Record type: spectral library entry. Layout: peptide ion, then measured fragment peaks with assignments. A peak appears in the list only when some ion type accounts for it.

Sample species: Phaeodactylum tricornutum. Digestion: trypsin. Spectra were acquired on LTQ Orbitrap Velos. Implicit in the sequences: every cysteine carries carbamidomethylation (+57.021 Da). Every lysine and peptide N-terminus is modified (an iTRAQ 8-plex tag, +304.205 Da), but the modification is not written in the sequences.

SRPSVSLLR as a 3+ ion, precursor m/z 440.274
112.087	14	Imm-R-NH3
175.119	100	y1
271.177	9	y2-NH3
274.674	44	b2(2+)
288.203	10	y2
392.242	11	b1
434.272	30	precursor-H2O(3+)
450.763	9	b6-H2O(2+)
459.768	55	b6(2+)
488.319	39	y4
507.806	20	b7-NH3(2+)
516.310	62	b7(2+)
531.316	25	b2-NH3
572.851	14	b8(2+)
674.420	23	y6
715.396	7	b4-NH3
771.474	66	y7
918.526	10	b6
1031.615	7	b7
How sure: 99%

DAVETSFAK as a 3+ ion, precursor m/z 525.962
102.055	24	Imm-E
229.118	5	internal VE
305.208	10	cleaved tag
335.210	5	y3(2+)
420.234	29	b1
451.312	80	y1
463.273	6	a2
491.271	79	b2
522.349	100	y2
562.345	11	a3
590.340	87	b3
669.418	32	y3
691.391	5	a4
719.381	52	b4
756.449	21	y4
802.418	17	b5-H2O
820.428	11	b5
857.502	9	y5
889.453	40	b6-H2O
907.460	18	b6
How sure: 99%

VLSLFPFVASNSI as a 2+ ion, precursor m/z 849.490
202.082	11	internal SN
219.133	6	y2
333.176	7	y3
402.199	6	y4-H2O
403.181	11	y4-NH3
404.280	7	b1
415.231	6	internal PFVA
420.209	10	y4
473.236	8	y5-H2O
474.222	10	y5-NH3
491.245	15	y5
517.357	10	b2
699.468	5	b4-H2O
717.478	16	b4
817.403	8	y8-NH3
834.435	31	y8
840.487	45	precursor-H2O(2+)
840.977	33	precursor-NH3(2+)
864.545	100	b5
981.500	8	y9
1108.669	38	b7
1207.734	56	b8
1278.767	52	b9
1365.799	20	b10
How sure: 99%

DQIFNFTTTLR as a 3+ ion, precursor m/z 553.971
101.071	8	Imm-Q
175.119	17	y1
234.123	5	internal FN-CO
262.118	9	internal FN
271.176	4	y2-NH3
288.203	3	y2
389.251	7	y3
420.236	37	b1
490.298	23	y4
520.298	11	a2
548.295	100	b2
573.340	2	y5-H2O
591.345	37	y5
633.383	13	a3
644.348	2	b3-NH3
661.379	52	b3
720.399	4	y6-H2O
738.414	28	y6
808.443	11	b4
834.448	5	y7-H2O
835.428	10	y7-NH3
852.456	48	y7
922.489	13	b5
981.516	3	y8-H2O
982.497	12	y8-NH3
999.524	28	y8
How sure: 99%

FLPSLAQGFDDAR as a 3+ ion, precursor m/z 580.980
101.071	11	Imm-Q
157.097	17	internal PS-CO
167.082	15	internal PS-H2O
175.119	39	y1
183.150	12	internal LP-CO
185.093	17	internal PS
211.144	16	internal LP
246.156	72	y2
280.167	9	internal LPS-H2O
298.177	9	internal LPS
305.210	34	cleaved tag
361.183	26	y3
395.677	12	y7-H2O(2+)
424.285	10	a1
452.278	90	b1
476.212	15	y4
537.368	14	a2
565.362	96	b2
623.275	17	y5
680.300	100	y6
731.435	50	b4-H2O
749.447	44	b4
790.355	13	y7-H2O
791.333	27	y7-NH3
808.359	41	y7
862.536	11	b5
879.396	39	y8
933.574	10	b6
1079.515	11	y10
How sure: 99%